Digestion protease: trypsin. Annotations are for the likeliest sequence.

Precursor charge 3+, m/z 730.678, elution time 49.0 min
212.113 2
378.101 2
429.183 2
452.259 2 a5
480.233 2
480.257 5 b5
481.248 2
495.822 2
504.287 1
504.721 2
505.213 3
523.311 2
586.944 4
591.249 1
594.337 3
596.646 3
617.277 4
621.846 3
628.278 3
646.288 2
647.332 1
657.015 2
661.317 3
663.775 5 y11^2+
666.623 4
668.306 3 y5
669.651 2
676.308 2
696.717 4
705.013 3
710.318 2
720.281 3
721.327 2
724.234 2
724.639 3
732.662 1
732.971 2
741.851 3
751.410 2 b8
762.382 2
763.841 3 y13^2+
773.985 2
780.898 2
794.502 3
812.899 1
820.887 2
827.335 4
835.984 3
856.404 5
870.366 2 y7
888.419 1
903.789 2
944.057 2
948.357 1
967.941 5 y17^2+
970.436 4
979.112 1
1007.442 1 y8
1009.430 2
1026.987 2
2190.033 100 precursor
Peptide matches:
* ALASHALSIFGDHSDVYAC[Carbamidomethyl]R 90%
Modified residues: carbamidomethylation on C19
Elemental formula: C95H144N28O30S
Matched intensity: 51%
Backbone bonds with an ion: 8 of 19
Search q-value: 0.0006
Observed mass: 2189.012 Da
Order not shown by the fragments: A1-A3, S4-H5, A6-L7, F10-D12, S14-D15, V16-R20